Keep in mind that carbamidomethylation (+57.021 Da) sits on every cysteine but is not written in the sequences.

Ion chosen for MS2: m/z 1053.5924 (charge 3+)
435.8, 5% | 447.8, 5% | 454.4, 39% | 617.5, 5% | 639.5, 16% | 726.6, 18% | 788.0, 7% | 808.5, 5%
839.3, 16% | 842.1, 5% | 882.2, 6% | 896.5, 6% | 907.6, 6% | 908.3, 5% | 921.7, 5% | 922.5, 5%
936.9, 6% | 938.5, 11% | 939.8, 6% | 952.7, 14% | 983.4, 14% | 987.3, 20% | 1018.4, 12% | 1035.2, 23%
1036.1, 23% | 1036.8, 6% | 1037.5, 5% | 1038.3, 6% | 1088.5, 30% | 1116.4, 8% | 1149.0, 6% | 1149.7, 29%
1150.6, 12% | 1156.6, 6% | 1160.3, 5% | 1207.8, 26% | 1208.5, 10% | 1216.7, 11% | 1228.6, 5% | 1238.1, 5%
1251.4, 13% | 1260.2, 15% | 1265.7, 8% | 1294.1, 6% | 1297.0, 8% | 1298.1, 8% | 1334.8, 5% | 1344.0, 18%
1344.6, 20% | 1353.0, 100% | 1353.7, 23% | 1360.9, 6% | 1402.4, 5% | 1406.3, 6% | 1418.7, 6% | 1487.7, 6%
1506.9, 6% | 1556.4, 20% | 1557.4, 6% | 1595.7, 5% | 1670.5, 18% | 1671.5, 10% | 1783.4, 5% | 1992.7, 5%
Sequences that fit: {"ISLGPVQQVLNPLQQAFASIAGSISGQPPLK": "90%"}
Matched intensity: 41%; Bond coverage: 11 of 30; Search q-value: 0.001; Precursor neutral mass: 3157.755 Da; Stretches of unproven order: I1-V6, Q7-V9, L10-N11, P12-Q14, A16-A21, G22-S23, G26-Q27, P28-L30
Assignments: 1353.0 (b27²⁺), 454.4 (y4), 1088.5 (b21²⁺), 1149.7 (b11), 726.6 (y7), 839.3 (y8), 639.5 (y6), 983.4 (y10), 1150.6 (b11 isotope), 1208.5 (b24-H2O²⁺), 1297.0 (y25²⁺), 1487.7 (b14), 1506.9 (b30²⁺), 1228.6 (b12-H2O), 808.5 (b15²⁺), 1037.5 (y11-NH3), 922.5 (b9)

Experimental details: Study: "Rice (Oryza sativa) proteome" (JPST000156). This sample is of Oryza sativa origin. Sample details: material: undifferentiated cultured cells; extract: tryptic digest; fraction: IEF fraction 5. Cleaved with trypsin. Instrument for these spectra: LTQ Orbitrap. Fragment m/z values are accurate only to about 0.5.